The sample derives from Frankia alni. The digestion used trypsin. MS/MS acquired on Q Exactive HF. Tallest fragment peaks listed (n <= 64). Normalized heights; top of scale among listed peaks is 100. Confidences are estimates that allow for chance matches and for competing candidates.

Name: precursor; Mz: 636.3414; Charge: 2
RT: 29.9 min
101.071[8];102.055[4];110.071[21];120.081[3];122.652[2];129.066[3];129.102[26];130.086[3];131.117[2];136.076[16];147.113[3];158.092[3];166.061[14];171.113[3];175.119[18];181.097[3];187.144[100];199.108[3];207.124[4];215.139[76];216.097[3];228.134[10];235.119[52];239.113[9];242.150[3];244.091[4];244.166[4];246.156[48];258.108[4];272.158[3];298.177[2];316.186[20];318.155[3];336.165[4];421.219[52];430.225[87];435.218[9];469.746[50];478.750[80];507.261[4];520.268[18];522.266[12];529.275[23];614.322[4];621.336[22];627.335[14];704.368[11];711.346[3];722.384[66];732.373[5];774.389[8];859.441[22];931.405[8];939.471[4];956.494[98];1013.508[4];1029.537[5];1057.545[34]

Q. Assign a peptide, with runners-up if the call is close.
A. TITPHTVFEAR
Match confidence: near certain
Other contenders: none

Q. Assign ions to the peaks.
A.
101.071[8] ?;102.055[4] E immonium;110.071[21] H immonium;120.081[3] F immonium;122.652[2] ?;129.066[3] ?;129.102[26] ?;130.086[3] ?;131.117[2] ?;136.076[16] ?;147.113[3] ?;158.092[3] y1-NH3;166.061[14] ?;171.113[3] TP-CO internal;175.119[18] y1;181.097[3] TP-H2O internal;187.144[100] a2;199.108[3] TP internal;207.124[4] PH-CO internal;215.139[76] b2;216.097[3] ?;228.134[10] ?;235.119[52] PH internal;239.113[9] HT internal;242.150[3] ?;244.091[4] ?;244.166[4] ?;246.156[48] y2;258.108[4] ?;272.158[3] ?;298.177[2] b3-H2O;316.186[20] b3;318.155[3] TPH-H2O internal;336.165[4] TPH internal;421.219[52] y7-H2O(2+);430.225[87] y7(2+);435.218[9] ?;469.746[50] y8-H2O(2+);478.750[80] y8(2+);507.261[4] ?;520.268[18] y9-H2O(2+);522.266[12] y4;529.275[23] y9(2+);614.322[4] ?;621.336[22] y5;627.335[14] prec-H2O(2+);704.368[11] y6-H2O;711.346[3] PHTVFE internal;722.384[66] y6;732.373[5] ?;774.389[8] ?;859.441[22] y7;931.405[8] ?;939.471[4] y8-NH3;956.494[98] y8;1013.508[4] ?;1029.537[5] ?;1057.545[34] y9

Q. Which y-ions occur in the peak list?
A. y1, y2, y4, y5, y6, y7, y8 and y9.

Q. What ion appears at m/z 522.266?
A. The signal at m/z 522.266 corresponds to y4, namely the last 4 residues (FEAR), charge 1+.

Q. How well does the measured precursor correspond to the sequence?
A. Against the calculated m/z of 636.3408, the error is +1.0 ppm.

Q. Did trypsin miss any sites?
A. Count: 0.